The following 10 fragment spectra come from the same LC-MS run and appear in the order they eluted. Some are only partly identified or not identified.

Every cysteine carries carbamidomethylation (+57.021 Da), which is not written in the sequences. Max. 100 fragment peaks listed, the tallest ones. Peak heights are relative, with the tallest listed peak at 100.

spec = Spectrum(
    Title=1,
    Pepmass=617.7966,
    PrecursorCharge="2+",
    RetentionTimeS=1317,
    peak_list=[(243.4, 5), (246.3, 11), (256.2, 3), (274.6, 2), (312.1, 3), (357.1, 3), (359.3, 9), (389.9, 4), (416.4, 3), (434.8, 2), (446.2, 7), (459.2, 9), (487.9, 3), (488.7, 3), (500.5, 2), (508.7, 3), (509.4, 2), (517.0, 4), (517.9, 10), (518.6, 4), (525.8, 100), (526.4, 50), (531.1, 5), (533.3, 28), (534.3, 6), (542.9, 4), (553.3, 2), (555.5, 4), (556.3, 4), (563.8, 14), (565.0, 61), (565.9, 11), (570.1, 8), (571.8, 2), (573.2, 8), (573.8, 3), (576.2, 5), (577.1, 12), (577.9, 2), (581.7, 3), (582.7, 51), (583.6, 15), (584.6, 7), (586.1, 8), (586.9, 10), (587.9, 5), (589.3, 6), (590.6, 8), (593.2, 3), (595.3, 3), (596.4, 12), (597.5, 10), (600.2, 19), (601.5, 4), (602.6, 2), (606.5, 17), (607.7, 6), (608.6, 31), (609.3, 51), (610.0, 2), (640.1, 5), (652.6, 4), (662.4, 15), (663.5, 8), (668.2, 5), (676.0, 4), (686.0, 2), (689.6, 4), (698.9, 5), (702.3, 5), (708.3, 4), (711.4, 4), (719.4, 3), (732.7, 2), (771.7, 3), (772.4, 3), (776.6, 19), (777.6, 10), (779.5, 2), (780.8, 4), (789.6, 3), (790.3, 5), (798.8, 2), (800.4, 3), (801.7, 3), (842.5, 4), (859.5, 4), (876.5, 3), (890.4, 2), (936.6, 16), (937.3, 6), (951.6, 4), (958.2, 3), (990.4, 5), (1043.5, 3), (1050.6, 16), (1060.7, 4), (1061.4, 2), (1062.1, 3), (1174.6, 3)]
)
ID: ALNCNESSLAR 0.99
Precursor mass error: +1.2 ppm
Intensity explained: 40%
Peak identities:
m/z 246.3: y2
m/z 359.3: y3
m/z 446.2: y4
m/z 533.3: y5
m/z 662.4: y6
m/z 776.6: y7
m/z 936.6: y8
m/z 1050.6: y9
m/z 525.8: y9(2+)
m/z 582.7: y10(2+)
m/z 459.2: b4
m/z 702.3: b6
m/z 876.5: b8
m/z 556.3: b5-NH3
m/z 772.4: b7-NH3
m/z 859.5: b8-NH3
m/z 1043.5: b10-NH3
m/z 608.6: precursor-H2O(2+)
m/z 534.3: y5+i
m/z 663.5: y6+i
m/z 777.6: y7+i

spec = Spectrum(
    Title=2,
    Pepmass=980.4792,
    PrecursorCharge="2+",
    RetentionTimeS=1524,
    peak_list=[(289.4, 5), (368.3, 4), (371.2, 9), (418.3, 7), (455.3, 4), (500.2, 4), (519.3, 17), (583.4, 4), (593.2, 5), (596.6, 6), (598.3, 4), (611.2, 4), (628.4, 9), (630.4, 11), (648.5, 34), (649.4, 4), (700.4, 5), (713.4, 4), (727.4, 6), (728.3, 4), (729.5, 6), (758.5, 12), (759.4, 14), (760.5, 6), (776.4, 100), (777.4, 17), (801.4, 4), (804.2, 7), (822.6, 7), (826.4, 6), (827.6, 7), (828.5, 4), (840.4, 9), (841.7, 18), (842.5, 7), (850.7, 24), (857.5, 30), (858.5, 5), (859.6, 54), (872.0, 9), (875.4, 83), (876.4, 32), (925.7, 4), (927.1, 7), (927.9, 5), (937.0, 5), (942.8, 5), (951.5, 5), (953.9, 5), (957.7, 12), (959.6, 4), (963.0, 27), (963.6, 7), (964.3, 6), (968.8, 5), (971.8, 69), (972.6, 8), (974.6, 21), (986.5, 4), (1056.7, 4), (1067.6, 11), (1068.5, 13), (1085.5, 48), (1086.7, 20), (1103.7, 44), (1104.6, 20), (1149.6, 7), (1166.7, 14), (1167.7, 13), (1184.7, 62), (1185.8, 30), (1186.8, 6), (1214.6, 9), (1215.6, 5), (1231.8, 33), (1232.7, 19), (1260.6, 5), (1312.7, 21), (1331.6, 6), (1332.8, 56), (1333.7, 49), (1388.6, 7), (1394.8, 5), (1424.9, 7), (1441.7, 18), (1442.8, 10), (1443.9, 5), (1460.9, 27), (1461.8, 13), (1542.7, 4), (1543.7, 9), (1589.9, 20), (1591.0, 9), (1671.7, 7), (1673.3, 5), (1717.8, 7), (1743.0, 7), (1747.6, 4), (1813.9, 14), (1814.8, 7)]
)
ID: LEQEQTQEVVQETEAAK 0.99
Precursor mass error: +0.3 ppm
Intensity explained: 78%
Protein's organism: Eubacterium limosum
Peak identities:
m/z 289.4: y3
m/z 418.3: y4
m/z 519.3: y5
m/z 648.5: y6
m/z 776.4: y7
m/z 875.4: y8
m/z 974.6: y9
m/z 1103.7: y10
m/z 1231.8: y11
m/z 1332.8: y12
m/z 1460.9: y13
m/z 1589.9: y14
m/z 1717.8: y15
m/z 859.6: y15(2+)
m/z 371.2: b3
m/z 500.2: b4
m/z 628.4: b5
m/z 729.5: b6
m/z 857.5: b7
m/z 986.5: b8
m/z 1085.5: b9
m/z 1184.7: b10
m/z 1312.7: b11
m/z 1441.7: b12
m/z 1542.7: b13
m/z 1671.7: b14
m/z 1743.0: b15
m/z 1813.9: b16
m/z 630.4: y6-H2O
m/z 758.5: y7-H2O
m/z 759.4: y7-NH3
m/z 850.7: y15-H2O(2+)
m/z 611.2: b5-NH3
m/z 840.4: b7-NH3
m/z 1067.6: b9-H2O
m/z 1068.5: b9-NH3
m/z 1166.7: b10-H2O
m/z 1424.9: b12-NH3
m/z 971.8: precursor-H2O(2+)
m/z 649.4: y6+i
m/z 760.5: y7-NH3+i
m/z 777.4: y7+i
m/z 876.4: y8+i
m/z 1086.7: b9+i
m/z 1104.6: y10+i
m/z 1185.8: b10+i
m/z 1232.7: y11+i
m/z 1333.7: y12+i
m/z 1461.8: y13+i
m/z 1591.0: y14+i
m/z 1814.8: b16+i

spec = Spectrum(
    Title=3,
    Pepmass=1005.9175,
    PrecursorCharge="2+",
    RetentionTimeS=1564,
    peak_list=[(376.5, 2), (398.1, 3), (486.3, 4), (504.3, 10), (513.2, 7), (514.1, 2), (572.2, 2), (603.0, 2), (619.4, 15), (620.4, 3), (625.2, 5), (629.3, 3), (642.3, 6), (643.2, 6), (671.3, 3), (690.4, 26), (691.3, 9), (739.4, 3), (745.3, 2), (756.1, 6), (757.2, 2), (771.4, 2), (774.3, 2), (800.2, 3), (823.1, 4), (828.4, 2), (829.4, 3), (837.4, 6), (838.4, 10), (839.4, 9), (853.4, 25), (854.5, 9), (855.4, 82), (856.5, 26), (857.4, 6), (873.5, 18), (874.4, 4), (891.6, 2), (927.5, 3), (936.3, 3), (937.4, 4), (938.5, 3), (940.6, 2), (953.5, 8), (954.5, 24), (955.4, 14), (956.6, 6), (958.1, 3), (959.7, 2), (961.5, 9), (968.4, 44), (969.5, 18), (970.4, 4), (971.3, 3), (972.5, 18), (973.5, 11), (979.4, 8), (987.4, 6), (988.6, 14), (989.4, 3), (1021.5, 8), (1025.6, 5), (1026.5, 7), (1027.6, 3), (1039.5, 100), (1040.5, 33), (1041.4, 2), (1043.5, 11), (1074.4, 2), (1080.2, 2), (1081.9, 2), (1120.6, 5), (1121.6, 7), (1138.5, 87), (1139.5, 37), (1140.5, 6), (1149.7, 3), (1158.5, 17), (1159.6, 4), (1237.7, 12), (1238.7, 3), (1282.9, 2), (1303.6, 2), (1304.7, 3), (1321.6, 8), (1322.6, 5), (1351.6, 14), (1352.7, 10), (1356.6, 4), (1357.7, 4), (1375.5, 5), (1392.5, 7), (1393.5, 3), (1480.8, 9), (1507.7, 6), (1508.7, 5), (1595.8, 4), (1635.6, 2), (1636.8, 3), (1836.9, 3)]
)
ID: EGDNDENVVADYADQNSR 0.99
Precursor mass error: +0.3 ppm
Intensity explained: 76%
Protein's organism: Eubacterium limosum
Peak identities:
m/z 504.3: y4
m/z 619.4: y5
m/z 690.4: y6
m/z 853.4: y7
m/z 968.4: y8
m/z 1039.5: y9
m/z 1138.5: y10
m/z 1237.7: y11
m/z 1351.6: y12
m/z 1480.8: y13
m/z 1595.8: y14
m/z 774.3: b7
m/z 873.5: b8
m/z 972.5: b9
m/z 1043.5: b10
m/z 1158.5: b11
m/z 1321.6: b12
m/z 1392.5: b13
m/z 1507.7: b14
m/z 1635.6: b15
m/z 486.3: y4-H2O
m/z 1021.5: y9-H2O
m/z 1120.6: y10-H2O
m/z 1121.6: y10-NH3
m/z 513.2: b5-H2O
m/z 642.3: b6-H2O
m/z 643.2: b6-NH3
m/z 954.5: b9-H2O
m/z 1026.5: b10-NH3
m/z 1303.6: b12-H2O
m/z 1375.5: b13-NH3
m/z 855.4: y15(2+) or b8-H2O
m/z 620.4: y5+i
m/z 691.3: y6+i
m/z 854.5: y7+i
m/z 874.4: b8+i
m/z 969.5: y8+i
m/z 973.5: b9+i
m/z 1027.6: b10-NH3+i
m/z 1040.5: y9+i
m/z 1139.5: y10+i
m/z 1159.6: b11+i
m/z 1238.7: y11+i
m/z 1322.6: b12+i
m/z 1352.7: y12+i
m/z 1393.5: b13+i
m/z 1508.7: b14+i

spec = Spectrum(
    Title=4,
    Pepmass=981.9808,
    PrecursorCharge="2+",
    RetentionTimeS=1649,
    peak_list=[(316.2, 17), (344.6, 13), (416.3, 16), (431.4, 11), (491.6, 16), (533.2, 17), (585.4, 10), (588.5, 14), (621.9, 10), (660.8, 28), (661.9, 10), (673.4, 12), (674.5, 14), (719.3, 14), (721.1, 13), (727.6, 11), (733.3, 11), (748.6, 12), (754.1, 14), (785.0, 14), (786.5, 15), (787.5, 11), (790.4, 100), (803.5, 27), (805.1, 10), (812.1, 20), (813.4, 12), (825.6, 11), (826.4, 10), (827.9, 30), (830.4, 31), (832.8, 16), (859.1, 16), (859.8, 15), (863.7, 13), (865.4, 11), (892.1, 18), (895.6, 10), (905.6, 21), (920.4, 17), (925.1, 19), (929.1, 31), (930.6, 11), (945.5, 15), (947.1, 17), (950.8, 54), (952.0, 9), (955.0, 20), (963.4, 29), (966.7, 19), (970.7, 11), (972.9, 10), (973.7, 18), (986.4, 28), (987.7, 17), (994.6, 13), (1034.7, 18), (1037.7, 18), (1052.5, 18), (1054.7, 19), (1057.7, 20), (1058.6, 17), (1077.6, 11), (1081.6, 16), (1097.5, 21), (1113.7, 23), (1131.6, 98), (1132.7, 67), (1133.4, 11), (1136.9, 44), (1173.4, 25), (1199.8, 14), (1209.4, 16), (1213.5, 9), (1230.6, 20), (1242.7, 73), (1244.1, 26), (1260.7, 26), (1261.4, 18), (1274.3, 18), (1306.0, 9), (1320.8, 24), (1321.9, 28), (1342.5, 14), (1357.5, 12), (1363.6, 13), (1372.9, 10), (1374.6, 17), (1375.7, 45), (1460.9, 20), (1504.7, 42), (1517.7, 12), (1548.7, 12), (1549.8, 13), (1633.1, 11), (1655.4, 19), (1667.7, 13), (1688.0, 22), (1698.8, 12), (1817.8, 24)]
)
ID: FVLVEDEPEDGLSKEEK 0.99
Precursor mass error: +0.0 ppm
Intensity explained: 30%
Peak identities:
m/z 533.2: y4
m/z 790.4: y7
m/z 905.6: y8
m/z 1034.7: y9
m/z 1131.6: y10
m/z 1260.7: y11
m/z 1375.7: y12
m/z 1504.7: y13
m/z 859.1: y15(2+)
m/z 588.5: b5
m/z 1230.6: b11
m/z 1688.0: b15
m/z 1242.7: y11-H2O
m/z 431.4: a4
m/z 972.9: precursor-H2O(2+)
m/z 1132.7: y10+i

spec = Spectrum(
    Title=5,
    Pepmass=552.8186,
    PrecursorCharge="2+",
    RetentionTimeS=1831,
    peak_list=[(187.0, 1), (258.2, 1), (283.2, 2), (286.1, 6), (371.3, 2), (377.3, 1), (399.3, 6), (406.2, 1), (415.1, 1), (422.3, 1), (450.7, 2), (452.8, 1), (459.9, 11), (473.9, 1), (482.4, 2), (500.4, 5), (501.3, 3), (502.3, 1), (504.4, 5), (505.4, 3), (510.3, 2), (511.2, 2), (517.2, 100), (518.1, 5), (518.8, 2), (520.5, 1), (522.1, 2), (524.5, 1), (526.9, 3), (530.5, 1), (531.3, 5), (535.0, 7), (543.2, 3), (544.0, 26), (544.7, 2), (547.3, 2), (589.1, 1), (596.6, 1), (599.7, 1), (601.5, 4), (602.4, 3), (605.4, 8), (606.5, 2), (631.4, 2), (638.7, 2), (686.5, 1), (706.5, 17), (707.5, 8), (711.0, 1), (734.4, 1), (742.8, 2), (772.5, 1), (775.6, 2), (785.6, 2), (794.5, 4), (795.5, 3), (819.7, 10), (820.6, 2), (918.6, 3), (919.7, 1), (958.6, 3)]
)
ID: GEVLTTPLFK 0.99
Precursor mass error: -0.0 ppm
Intensity explained: 41%
Protein's organism: Eubacterium limosum
Peak identities:
m/z 504.4: y4
m/z 605.4: y5
m/z 706.5: y6
m/z 819.7: y7
m/z 918.6: y8
m/z 459.9: y8(2+)
m/z 286.1: b3
m/z 399.3: b4
m/z 500.4: b5
m/z 601.5: b6
m/z 958.6: b9
m/z 482.4: b5-H2O
m/z 794.5: b8-NH3
m/z 371.3: a4
m/z 544.0: precursor-H2O(2+)
m/z 606.5: y5+i
m/z 707.5: y6+i
m/z 820.6: y7+i
m/z 919.7: y8+i

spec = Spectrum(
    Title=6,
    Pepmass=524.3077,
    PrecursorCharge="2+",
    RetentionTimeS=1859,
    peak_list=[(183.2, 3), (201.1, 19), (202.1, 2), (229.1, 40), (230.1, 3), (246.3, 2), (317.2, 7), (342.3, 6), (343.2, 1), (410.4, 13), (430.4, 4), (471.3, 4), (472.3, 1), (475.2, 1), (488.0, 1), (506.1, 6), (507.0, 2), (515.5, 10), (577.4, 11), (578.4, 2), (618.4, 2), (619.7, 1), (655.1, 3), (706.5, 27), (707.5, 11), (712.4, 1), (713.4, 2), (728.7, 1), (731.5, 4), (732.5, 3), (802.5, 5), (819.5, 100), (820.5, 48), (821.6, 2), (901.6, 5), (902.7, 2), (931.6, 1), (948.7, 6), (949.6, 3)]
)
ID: VEIEFIAVK 0.99
Precursor mass error: -0.3 ppm
Intensity explained: 91%
Protein's organism: Eubacterium limosum
Peak identities:
m/z 246.3: y2
m/z 317.2: y3
m/z 430.4: y4
m/z 577.4: y5
m/z 706.5: y6
m/z 819.5: y7
m/z 410.4: y7(2+)
m/z 948.7: y8
m/z 229.1: b2
m/z 342.3: b3
m/z 471.3: b4
m/z 618.4: b5
m/z 731.5: b6
m/z 901.6: b8
m/z 713.4: b6-H2O
m/z 201.1: a2
m/z 515.5: precursor-H2O(2+)
m/z 472.3: b4+i
m/z 578.4: y5+i
m/z 707.5: y6+i
m/z 732.5: b6+i
m/z 820.5: y7+i
m/z 902.7: b8+i
m/z 949.6: y8+i

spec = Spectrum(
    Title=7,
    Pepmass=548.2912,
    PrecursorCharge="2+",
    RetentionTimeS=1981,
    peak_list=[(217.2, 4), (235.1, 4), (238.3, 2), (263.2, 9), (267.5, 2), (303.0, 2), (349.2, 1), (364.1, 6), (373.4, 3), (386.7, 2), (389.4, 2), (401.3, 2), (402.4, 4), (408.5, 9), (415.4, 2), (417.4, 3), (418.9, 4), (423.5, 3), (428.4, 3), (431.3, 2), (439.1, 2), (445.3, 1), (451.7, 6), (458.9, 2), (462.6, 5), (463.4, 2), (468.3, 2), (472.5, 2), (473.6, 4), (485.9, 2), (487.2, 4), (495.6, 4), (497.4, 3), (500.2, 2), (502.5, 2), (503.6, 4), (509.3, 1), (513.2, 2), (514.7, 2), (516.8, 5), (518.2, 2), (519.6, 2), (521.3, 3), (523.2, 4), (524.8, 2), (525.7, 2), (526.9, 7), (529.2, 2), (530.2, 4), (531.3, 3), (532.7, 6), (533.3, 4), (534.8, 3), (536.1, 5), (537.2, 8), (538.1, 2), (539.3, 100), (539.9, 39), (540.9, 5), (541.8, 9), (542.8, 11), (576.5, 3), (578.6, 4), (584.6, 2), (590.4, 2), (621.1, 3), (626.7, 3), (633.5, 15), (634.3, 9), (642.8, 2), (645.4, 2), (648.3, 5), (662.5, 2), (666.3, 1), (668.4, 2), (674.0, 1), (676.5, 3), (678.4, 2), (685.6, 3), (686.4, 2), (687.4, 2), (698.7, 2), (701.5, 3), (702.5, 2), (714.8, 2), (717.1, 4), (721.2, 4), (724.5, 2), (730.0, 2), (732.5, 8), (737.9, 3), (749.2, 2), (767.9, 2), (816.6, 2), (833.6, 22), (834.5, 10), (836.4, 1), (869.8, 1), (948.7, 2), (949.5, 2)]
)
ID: FDTVMEILK 0.99
Precursor mass error: -0.3 ppm
Intensity explained: 36%
Peak identities:
m/z 373.4: y3
m/z 633.5: y5
m/z 732.5: y6
m/z 833.6: y7
m/z 948.7: y8
m/z 263.2: b2
m/z 408.5: y7-H2O(2+)
m/z 539.3: precursor-H2O(2+)
m/z 834.5: y7+i

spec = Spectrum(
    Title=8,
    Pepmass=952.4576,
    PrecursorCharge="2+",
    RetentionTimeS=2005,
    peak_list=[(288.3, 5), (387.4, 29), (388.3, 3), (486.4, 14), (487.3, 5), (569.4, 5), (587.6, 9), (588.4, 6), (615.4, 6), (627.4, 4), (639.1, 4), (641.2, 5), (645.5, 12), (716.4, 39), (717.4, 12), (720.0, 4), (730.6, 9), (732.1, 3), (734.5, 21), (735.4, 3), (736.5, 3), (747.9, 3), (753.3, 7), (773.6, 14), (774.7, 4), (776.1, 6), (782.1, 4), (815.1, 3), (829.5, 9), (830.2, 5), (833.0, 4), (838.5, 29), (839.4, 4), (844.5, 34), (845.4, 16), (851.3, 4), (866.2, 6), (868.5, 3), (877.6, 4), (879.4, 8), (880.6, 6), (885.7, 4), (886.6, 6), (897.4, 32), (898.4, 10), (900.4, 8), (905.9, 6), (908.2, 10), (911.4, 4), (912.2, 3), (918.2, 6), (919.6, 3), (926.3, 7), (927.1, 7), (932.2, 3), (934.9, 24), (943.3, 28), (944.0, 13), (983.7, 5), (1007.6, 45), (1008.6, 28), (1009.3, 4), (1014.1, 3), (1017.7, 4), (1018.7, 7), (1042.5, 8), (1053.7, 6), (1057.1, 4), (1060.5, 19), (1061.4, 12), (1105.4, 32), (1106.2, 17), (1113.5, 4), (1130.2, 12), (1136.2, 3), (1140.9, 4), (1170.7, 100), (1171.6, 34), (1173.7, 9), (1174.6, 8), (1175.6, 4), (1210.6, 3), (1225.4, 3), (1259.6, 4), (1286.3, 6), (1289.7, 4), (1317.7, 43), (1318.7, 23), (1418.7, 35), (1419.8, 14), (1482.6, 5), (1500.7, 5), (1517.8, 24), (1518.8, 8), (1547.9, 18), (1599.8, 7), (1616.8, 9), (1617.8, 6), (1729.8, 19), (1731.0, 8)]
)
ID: DLQETFYYNDEVVLR 0.99
Precursor mass error: +0.4 ppm
Intensity explained: 66%
Protein's organism: Eubacterium limosum
Peak identities:
m/z 288.3: y2
m/z 387.4: y3
m/z 615.4: y5
m/z 730.6: y6
m/z 844.5: y7
m/z 1007.6: y8
m/z 1170.7: y9
m/z 1317.7: y10
m/z 1547.9: y12
m/z 838.5: y13(2+)
m/z 587.6: b5
m/z 734.5: b6
m/z 897.4: b7
m/z 1060.5: b8
m/z 1289.7: b10
m/z 1517.8: b12
m/z 1616.8: b13
m/z 1729.8: b14
m/z 829.5: y13-H2O(2+)
m/z 569.4: b5-H2O
m/z 716.4: b6-H2O
m/z 879.4: b7-H2O
m/z 1042.5: b8-H2O
m/z 1500.7: b12-NH3
m/z 1599.8: b13-NH3
m/z 486.4: y4 or b4
m/z 1418.7: y11 or b11
m/z 943.3: precursor-H2O(2+)
m/z 388.3: y3+i
m/z 735.4: b6+i
m/z 845.4: y7+i
m/z 898.4: b7+i
m/z 1008.6: y8+i
m/z 1061.4: b8+i
m/z 1171.6: y9+i
m/z 1318.7: y10+i
m/z 1518.8: b12+i
m/z 1617.8: b13+i
m/z 1731.0: b14+i

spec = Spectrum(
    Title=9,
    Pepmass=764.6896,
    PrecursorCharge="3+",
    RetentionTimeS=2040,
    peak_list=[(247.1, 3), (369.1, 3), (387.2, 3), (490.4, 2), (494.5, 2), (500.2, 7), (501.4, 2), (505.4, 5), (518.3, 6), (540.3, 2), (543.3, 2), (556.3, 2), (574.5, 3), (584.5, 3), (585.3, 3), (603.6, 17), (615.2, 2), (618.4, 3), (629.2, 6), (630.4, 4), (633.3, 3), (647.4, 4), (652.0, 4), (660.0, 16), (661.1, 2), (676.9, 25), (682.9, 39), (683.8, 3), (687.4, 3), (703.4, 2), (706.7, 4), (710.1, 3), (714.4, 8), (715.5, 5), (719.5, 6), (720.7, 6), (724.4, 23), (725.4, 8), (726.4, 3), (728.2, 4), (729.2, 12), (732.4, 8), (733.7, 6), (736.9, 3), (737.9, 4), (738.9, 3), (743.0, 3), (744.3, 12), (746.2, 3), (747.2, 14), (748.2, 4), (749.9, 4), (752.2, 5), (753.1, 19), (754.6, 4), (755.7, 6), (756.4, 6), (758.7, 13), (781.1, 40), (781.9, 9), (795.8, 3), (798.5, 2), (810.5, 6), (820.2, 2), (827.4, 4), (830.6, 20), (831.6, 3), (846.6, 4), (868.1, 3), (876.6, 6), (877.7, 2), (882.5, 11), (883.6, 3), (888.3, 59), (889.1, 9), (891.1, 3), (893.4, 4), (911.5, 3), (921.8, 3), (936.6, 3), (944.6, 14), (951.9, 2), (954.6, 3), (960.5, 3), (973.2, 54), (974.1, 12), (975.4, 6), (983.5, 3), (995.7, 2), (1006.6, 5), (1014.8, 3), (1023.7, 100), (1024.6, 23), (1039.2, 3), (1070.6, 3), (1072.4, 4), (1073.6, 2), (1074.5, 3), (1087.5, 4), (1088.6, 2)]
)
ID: DMTGLDVIEINMHVDDVM(ox)TK 0.80 or DMTGLDVIEINM(ox)HVDDVMTK 0.20
Too few site-determining ions to place the modification firmly.
Peak identities (top candidate):
m/z 724.4: y6
m/z 960.5: y8
m/z 603.6: y10(2+)
m/z 660.0: y11(2+)
m/z 781.1: y13(2+)
m/z 830.6: y14(2+)
m/z 888.3: y15(2+)
m/z 944.6: y16(2+)
m/z 973.2: y17(2+)
m/z 1023.7: y18(2+)
m/z 682.9: y18(3+)
m/z 247.1: b2
m/z 518.3: b5
m/z 633.3: b6
m/z 732.4: b7
m/z 725.4: y6+i

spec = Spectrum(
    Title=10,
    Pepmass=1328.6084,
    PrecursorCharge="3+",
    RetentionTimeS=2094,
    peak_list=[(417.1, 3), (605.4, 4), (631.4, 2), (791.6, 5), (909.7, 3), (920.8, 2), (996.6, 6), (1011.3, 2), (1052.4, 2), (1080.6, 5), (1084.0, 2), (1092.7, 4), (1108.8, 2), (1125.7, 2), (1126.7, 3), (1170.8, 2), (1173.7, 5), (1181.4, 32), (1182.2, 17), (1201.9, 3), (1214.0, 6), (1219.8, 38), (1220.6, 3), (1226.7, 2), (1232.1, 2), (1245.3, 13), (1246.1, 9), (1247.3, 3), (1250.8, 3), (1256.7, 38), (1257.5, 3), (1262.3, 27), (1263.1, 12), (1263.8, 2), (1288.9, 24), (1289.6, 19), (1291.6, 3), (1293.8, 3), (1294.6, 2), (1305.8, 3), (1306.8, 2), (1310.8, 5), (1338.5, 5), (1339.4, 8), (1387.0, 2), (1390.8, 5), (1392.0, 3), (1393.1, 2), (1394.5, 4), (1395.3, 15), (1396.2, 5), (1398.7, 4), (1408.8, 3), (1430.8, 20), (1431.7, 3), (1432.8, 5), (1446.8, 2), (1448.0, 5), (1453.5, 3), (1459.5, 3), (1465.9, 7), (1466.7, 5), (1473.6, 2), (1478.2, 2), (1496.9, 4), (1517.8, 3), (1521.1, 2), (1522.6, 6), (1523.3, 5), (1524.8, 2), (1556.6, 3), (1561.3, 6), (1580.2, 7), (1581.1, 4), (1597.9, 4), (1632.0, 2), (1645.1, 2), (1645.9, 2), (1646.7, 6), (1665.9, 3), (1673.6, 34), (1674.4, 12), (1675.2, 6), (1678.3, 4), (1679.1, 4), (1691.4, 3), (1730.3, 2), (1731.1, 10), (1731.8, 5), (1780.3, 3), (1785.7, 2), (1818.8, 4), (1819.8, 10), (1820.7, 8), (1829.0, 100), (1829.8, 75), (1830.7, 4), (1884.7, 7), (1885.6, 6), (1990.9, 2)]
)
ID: TVQPVDGEDLAALVSKPCITAGDECYNCEWSTELR 0.99
Precursor mass error: +0.3 ppm
Intensity explained: 22%
Peak identities:
m/z 417.1: y3
m/z 605.4: y5
m/z 791.6: y6
m/z 1080.6: y8
m/z 1517.8: y11
m/z 1646.7: y12
m/z 1818.8: y14
m/z 1990.9: y16
m/z 1052.4: y17(2+)
m/z 1181.4: y19(2+)
m/z 1245.3: y20(2+)
m/z 1288.9: y21(2+)
m/z 1394.5: y23(2+)
m/z 1465.9: y25(2+)
m/z 1262.3: y33(3+)
m/z 1125.7: b11
m/z 1408.8: b14
m/z 1339.4: y10-H2O
m/z 1291.6: b13-H2O
m/z 1390.8: b14-H2O
m/z 1819.8: y32-H2O(2+) or y32-NH3(2+)

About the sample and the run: The origin of the sample is Eubacterium limosum. Proteome of Eubacterium limosum grown on gamma-butyrobetaine to identify enzymes for its demethylation. Four biological replicate cultures were analyzed; comparison to lactate-grown cells comes from earlier datasets. Cells lysed (RIPA, urea/thiourea), TCA precipitated, reduced, alkylated, trypsin digested; online 2D LC (high-pH C18 in 8 fractions, then low-pH C18) on Orbitrap Fusion, data-dependent MS/MS. Protease used: trypsin. MS used: Orbitrap Fusion. The fragment scans are low resolution (about ±0.5 m/z).